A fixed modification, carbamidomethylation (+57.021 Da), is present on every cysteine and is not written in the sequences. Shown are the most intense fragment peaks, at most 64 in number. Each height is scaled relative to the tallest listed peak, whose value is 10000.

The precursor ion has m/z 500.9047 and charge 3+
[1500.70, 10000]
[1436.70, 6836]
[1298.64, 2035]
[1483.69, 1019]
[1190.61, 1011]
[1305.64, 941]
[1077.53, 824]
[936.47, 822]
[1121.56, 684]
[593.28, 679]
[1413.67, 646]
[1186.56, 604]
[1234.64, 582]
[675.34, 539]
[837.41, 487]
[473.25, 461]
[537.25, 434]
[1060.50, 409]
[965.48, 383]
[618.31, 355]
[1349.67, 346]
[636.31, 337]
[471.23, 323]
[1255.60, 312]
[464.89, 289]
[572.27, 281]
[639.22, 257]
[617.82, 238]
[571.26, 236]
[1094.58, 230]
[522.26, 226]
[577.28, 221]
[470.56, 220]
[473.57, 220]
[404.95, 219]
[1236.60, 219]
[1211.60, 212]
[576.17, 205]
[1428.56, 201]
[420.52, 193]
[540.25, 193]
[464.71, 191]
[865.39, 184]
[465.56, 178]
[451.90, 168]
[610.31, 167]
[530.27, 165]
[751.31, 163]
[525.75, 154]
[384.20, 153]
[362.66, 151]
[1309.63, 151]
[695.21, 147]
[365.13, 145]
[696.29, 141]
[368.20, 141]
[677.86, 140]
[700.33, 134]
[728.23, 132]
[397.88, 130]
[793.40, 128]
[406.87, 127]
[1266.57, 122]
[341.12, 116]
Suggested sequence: unassigned
Precursor neutral mass: 1499.692 Da

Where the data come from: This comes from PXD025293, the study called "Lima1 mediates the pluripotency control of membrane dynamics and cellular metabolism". Taxon: Mus musculus. Sample conditions: treatment: proximity-dependent biotinylation of Lima1 interactors; extract: anti-biotin antibody enrichment of biotinylated peptides. The protease used was trypsin. Instrument for these spectra: timsTOF Pro. The software merged each recognised isotope cluster into one peak at charge 1.